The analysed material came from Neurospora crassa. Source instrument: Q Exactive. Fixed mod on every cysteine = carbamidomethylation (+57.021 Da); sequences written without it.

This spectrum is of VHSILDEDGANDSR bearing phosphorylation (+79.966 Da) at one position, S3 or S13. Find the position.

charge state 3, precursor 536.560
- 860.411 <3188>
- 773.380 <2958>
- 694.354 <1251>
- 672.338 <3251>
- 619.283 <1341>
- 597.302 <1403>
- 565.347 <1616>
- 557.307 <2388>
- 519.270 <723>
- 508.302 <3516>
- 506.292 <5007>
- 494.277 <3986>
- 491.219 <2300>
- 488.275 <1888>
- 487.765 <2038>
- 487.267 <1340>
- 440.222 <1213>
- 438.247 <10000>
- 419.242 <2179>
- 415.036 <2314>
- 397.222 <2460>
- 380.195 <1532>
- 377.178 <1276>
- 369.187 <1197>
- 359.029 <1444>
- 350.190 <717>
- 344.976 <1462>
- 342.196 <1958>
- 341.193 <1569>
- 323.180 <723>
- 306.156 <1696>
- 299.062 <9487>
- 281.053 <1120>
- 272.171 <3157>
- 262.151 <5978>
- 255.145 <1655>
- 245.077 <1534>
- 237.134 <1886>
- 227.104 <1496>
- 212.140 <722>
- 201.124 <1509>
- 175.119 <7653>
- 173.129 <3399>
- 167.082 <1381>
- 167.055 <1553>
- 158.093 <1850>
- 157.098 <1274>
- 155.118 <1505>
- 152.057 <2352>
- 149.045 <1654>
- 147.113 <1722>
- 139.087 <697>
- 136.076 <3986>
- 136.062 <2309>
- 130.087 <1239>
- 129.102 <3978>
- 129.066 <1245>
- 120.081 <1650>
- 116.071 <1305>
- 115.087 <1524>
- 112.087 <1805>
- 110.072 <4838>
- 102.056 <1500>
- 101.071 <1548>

Site = S3; peptide = VHS[Phospho]ILDEDGANDSR. The ions y2 at 262.151, y4 at 491.219 and y6 at 619.283 fit S3 and not S13.

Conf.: very strong, 99%
Ion assignments:
175.119 y1
262.151 y2
110.072 immonium H
491.219 y4
419.242 b4-H3PO4
237.134 b2
158.093 y1-NH3
112.087 immonium R-NH3
306.156 b3-H3PO4
102.056 immonium E
619.283 y6
377.178 y3